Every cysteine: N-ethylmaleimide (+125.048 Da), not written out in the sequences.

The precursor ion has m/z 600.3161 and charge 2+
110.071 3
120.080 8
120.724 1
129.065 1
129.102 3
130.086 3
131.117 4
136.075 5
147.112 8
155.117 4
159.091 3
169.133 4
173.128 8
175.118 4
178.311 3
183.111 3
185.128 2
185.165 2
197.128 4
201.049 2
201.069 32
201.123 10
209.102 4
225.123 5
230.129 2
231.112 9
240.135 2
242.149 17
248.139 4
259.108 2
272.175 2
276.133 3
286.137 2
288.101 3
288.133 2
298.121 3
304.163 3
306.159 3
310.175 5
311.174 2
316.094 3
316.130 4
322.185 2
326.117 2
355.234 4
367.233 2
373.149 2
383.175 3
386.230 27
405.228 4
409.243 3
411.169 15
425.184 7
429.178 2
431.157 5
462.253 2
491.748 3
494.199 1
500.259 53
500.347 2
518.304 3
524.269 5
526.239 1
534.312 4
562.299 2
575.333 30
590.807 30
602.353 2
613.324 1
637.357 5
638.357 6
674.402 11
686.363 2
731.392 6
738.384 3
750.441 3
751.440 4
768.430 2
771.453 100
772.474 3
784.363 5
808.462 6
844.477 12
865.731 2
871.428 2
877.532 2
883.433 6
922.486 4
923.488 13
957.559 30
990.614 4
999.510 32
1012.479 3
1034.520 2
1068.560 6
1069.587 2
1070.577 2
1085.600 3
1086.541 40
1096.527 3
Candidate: ISCPVGLVMR (prob. 99%)
Modified residues: only the fixed ones | Elemental formula: C52H90N14O14S2 | Theoretical neutral mass: 1198.6202 Da | Error: -2.2 ppm | Backbone bonds with an ion: 8 of 9 | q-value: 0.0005 | Protein match: Uncharacterized protein (AAT19DRAFT_16822, A0A2T0A4F3) | Residues: 176-185 | Protein's organism: Rhodotorula toruloides | Neutral mass: 1198.618 Da
Fragment matches: {"internal PV-CO": 169.13, "a2+": 173.13, "y1+": 175.12, "b2-H2O+": 183.11, "internal PV": 197.13, "b2+": 201.12, "internal SC-CO": 288.10, "internal CP-CO": 298.12, "y2+": 306.16, "internal SC": 316.09, "internal CP": 326.12, "internal PVGL": 367.23, "y7++": 386.23, "y3+": 405.23, "b3-H2O+": 411.17, "internal CPV": 425.18, "b3+": 429.18, "y8-NH3++": 491.75, "y8++": 500.26, "y5+": 575.33, "y6+": 674.40, "y7+": 771.45, "y8+": 999.51, "y9+": 1086.54}

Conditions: The study's record names Yarrowia lipolytica and Rhodotorula toruloides. Sample details: strain: IFO0880; material: cells; method: label-free data-dependent acquisition, Orbitrap Fusion Lumos. The protein sample was treated with trypsin for digestion. Fragmentation mode: HCD.